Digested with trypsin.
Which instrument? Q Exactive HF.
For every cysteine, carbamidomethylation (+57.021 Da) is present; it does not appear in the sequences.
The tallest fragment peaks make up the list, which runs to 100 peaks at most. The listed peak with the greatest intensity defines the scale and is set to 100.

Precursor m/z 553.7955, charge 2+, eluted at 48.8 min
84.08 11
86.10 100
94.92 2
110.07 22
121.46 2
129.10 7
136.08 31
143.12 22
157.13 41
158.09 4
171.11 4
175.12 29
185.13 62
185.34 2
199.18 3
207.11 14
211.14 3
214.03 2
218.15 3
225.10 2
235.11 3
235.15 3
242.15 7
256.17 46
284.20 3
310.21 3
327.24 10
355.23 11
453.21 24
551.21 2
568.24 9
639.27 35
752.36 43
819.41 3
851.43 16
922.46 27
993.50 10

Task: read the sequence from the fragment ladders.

A precursor at m/z 553.7955 with charge 2+ means a neutral mass of 1105.576 Da.

y series, read from the C-terminus, beginning at water plus a proton (19.018):
y1 175.12: +156.10 = R
y3 453.21: +278.09 = possibly D + Y, or F + M, or M + M(+15.99) (order not shown)
y4 568.24: +115.03 = D
y5 639.27: +71.03 = A
y6 752.36: +113.09 = L/I
y7 851.43: +99.07 = V
y8 922.46: +71.03 = A
y9 993.50: +71.04 = A
From the end of the y ladder to the whole peptide (MH+): 113.08 = L/I

Take a proton (1.007) as the start and read the b series from the N-terminus:
b2 185.13: +184.12 = possibly A + L/I (order not shown)
b3 256.17: +71.04 = A
b4 355.23: +99.06 = V

Result: LAAVLAD<gap 278.09>R, incomplete where a mass is shown. Each L may be isoleucine.

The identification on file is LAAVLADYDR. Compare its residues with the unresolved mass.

278.09 Da is YD, whose residues add up to 278.090.
Calculated mass 1105.577 Da; observed 1105.576 Da.

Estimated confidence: almost certain
Assignments: 86.10 [L/I immonium], 136.08 [Y immonium], 143.12 [internal AV-CO], 157.13 [a2], 158.09 [y1-NH3], 171.11 [internal AV], 175.12 [y1], 185.13 [b2], 242.15 [internal AAV], 256.17 [b3], 284.20 [internal AVL], 327.24 [a4], 355.23 [b4], 453.21 [y3], 551.21 [y4-NH3], 568.24 [y4], 639.27 [y5], 752.36 [y6], 851.43 [y7], 922.46 [y8], 993.50 [y9]